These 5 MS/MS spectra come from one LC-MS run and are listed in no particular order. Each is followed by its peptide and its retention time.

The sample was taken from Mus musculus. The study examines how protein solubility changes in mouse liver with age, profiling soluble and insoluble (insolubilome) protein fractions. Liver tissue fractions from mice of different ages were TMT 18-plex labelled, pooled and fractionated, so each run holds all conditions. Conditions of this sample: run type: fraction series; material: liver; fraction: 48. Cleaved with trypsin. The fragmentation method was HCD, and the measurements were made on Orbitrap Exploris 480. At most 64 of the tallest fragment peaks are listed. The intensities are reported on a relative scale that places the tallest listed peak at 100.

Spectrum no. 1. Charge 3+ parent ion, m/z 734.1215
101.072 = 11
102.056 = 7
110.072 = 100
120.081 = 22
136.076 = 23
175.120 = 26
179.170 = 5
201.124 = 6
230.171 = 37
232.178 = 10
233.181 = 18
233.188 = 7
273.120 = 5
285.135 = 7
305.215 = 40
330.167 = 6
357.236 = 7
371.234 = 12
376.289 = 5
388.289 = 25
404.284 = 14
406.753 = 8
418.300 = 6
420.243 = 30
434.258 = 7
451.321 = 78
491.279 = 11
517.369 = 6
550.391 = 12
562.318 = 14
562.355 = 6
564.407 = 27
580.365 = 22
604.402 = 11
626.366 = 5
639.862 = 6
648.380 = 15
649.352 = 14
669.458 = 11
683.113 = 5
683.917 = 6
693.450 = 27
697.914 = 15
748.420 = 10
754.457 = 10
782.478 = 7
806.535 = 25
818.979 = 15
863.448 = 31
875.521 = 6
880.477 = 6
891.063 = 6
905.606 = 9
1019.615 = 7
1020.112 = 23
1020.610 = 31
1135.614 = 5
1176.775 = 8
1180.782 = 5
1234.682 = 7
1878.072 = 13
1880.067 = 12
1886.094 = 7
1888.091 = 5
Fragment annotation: 102.056 imm E | 305.215 tag ion | 420.243 b_1+ | 451.321 y_1+ | 491.279 b_2+ | 562.318 b_3+ | 564.407 y_2+ | 639.862 b_7-NH3++ | 648.380 b_7++ | 649.352 b_4+ | 669.458 y_6++ | 693.450 y_3+ | 697.914 b_8++ | 748.420 b_5+ | 754.457 b_9++ | 806.535 y_4+ | 818.979 b_10++ | 863.448 b_6+ | 875.521 b_11++ | 891.063 y_11++ | 905.606 y_5+
Possible identities:
1) (+304.21)-DAASVDK(+304.21)VLELK(+304.21)	0.99
RT (min): 58.3

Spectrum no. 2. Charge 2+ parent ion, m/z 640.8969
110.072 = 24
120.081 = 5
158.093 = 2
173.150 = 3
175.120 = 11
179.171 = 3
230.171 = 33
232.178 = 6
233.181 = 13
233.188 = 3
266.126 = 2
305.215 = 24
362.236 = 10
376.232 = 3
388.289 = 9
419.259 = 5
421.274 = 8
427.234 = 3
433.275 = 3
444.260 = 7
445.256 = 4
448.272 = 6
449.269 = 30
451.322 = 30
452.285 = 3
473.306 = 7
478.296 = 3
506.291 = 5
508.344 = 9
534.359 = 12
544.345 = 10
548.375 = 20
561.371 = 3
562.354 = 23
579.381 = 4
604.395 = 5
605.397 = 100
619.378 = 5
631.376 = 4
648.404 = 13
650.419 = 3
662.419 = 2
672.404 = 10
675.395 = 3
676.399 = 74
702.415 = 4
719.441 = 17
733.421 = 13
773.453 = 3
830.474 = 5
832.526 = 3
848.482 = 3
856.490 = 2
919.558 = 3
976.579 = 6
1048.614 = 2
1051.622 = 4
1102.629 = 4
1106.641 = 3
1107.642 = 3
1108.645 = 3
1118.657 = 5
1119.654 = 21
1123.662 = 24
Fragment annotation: 305.215 tag ion | 362.236 b_1+ | 421.274 a_2+ | 449.269 b_2+ | 451.322 y_1+ | 508.344 y_2+ | 534.359 a_3+ | 544.345 b_3-H2O+ | 562.354 b_3+ | 605.397 y_3+ | 648.404 a_4+ | 676.399 b_4+ | 702.415 y_4-NH3+ | 719.441 y_4+ | 773.453 b_5+ | 830.474 b_6+ | 832.526 y_5+ | 919.558 y_6+
Possible identities:
1) (+304.21)-GSLNPGK(+304.21)	0.99
RT (min): 14.8

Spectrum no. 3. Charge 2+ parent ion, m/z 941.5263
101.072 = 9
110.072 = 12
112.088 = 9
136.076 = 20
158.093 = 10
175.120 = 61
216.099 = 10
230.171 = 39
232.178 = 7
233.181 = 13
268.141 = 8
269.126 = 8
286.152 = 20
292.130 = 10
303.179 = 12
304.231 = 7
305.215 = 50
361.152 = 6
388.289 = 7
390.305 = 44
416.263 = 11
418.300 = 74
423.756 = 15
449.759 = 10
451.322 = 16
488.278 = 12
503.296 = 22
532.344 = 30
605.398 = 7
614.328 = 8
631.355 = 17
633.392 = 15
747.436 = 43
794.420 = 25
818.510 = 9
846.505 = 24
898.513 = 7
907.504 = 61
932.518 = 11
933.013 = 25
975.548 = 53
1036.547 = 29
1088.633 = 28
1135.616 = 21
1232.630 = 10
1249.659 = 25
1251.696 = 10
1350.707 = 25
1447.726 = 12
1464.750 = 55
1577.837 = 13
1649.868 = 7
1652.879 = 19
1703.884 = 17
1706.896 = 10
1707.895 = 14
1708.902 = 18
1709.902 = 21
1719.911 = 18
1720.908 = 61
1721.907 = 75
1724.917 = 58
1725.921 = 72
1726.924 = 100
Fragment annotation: 101.072 imm Q | 112.088 imm R-NH3 | 136.076 imm Y | 158.093 y_1-NH3+ | 175.120 y_1+ | 216.099 NT internal | 286.152 y_2-NH3+ | 292.130 YQ internal | 303.179 y_2+ | 305.215 tag ion | 390.305 a_1+ | 416.263 y_3+ | 418.300 b_1+ | 503.296 y_4+ | 532.344 b_2+ | 605.398 a_3+ | 614.328 y_5-NH3+ | 631.355 y_5+ | 633.392 b_3+ | 747.436 b_4+ | 794.420 y_6+ | 818.510 a_5+ | 846.505 b_5+ | 907.504 y_7+ | 932.518 parent-H2O++ | 933.013 parent-NH3++ | 975.548 b_6+ | 1036.547 y_8+ | 1088.633 b_7+ | 1135.616 y_9+ | 1232.630 y_10-NH3+ | 1249.659 y_10+ | 1251.696 b_8+ | 1350.707 y_11+ | 1447.726 y_12-NH3+ | 1464.750 y_12+
Possible identities:
1) (+304.21)-LNTNVELYQSLQR	0.99
RT (min): 48.5

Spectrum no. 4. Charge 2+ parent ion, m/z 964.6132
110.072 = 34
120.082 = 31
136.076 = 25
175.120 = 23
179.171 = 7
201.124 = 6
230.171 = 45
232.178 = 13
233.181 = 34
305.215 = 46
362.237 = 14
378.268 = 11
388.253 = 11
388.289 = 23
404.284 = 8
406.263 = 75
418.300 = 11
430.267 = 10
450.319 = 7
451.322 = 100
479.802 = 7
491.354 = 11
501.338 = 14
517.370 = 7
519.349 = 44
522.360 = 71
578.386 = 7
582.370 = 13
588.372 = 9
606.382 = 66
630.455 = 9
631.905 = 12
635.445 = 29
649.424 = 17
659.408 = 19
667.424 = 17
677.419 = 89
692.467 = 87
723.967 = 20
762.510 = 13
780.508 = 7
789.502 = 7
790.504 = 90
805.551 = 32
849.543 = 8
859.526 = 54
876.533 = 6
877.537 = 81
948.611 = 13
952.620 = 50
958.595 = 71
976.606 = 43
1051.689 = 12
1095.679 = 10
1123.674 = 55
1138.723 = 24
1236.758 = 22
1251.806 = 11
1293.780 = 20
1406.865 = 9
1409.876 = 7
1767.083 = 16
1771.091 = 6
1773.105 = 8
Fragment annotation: 120.082 imm F | 201.124 IS internal | 305.215 tag ion | 378.268 a_1+ | 406.263 b_1+ | 451.322 y_1+ | 491.354 a_2+ | 501.338 b_2-H2O+ | 519.349 b_2+ | 522.360 y_2+ | 578.386 a_3+ | 588.372 b_3-H2O+ | 606.382 b_3+ | 635.445 y_3+ | 649.424 a_4+ | 659.408 b_4-H2O+ | 677.419 b_4+ | 692.467 y_4+ | 762.510 a_5+ | 790.504 b_5+ | 805.551 y_5+ | 849.543 a_6+ | 859.526 b_6-H2O+ | 877.537 b_6+ | 948.611 a_7+ | 952.620 y_6+ | 958.595 b_7-H2O+ | 976.606 b_7+ | 1051.689 y_7+ | 1095.679 a_8+ | 1123.674 b_8+ | 1138.723 y_8+ | 1236.758 b_9+ | 1251.806 y_9+ | 1293.780 b_10+ | 1406.865 b_11+ | 1409.876 y_11+
Possible identities:
1) (+304.21)-TISALSVFLGLAK(+304.21)	0.99
RT (min): 94.5

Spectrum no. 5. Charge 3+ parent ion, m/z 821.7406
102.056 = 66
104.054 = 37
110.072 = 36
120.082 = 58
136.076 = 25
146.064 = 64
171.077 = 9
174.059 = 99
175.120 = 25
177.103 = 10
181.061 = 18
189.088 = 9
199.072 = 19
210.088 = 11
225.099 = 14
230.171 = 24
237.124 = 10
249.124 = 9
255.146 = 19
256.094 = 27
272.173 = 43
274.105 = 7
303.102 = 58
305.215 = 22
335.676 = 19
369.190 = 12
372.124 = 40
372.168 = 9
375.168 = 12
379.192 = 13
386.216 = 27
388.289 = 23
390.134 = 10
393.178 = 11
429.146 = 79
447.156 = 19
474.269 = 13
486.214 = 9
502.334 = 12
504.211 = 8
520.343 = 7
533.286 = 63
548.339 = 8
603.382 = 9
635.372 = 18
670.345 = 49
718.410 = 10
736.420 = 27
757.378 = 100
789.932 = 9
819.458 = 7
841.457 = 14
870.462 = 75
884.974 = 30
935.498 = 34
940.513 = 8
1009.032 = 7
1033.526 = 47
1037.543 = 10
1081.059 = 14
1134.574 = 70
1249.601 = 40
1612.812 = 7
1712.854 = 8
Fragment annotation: 102.056 imm E | 104.054 imm M | 110.072 imm H | 120.082 imm F | 136.076 imm Y | 146.064 a_1+ | 171.077 TS-H2O internal | 174.059 b_1+ | 175.120 y_1+ | 189.088 TS internal | 225.099 SH internal | 249.124 FT internal | 255.146 y_2-NH3+ | 256.094 ESG-H2O internal | 272.173 y_2+ | 274.105 ESG internal | 303.102 b_2+ | 305.215 tag ion | 335.676 y_5++ | 369.190 y_3-NH3+ | 372.124 b_3-H2O+ | 372.168 SHF internal | 379.192 y_6++ | 386.216 y_3+ | 390.134 b_3+ | 393.178 SGFT internal | 429.146 b_4-H2O+ | 447.156 b_4+ | 486.214 SHFN internal | 502.334 SK(+304.21)-H2O internal | 520.343 SK(+304.21) internal | 533.286 y_4+ | 548.339 K(+304.21)D internal | 635.372 SK(+304.21)D internal | 670.345 y_5+ | 736.420 TSK(+304.21)D internal | 757.378 y_6+ | 841.457 y_11++ | 870.462 y_7+ | 884.974 y_12++ | 935.498 y_13++ | 1009.032 y_14++ | 1033.526 y_8+ | 1037.543 y_15++ | 1081.059 y_16++ | 1134.574 y_9+ | 1249.601 y_10+
Possible identities:
1) (+42.01)-MESGFTSK(+304.21)DTYLSHFNPR	0.99
RT (min): 52.0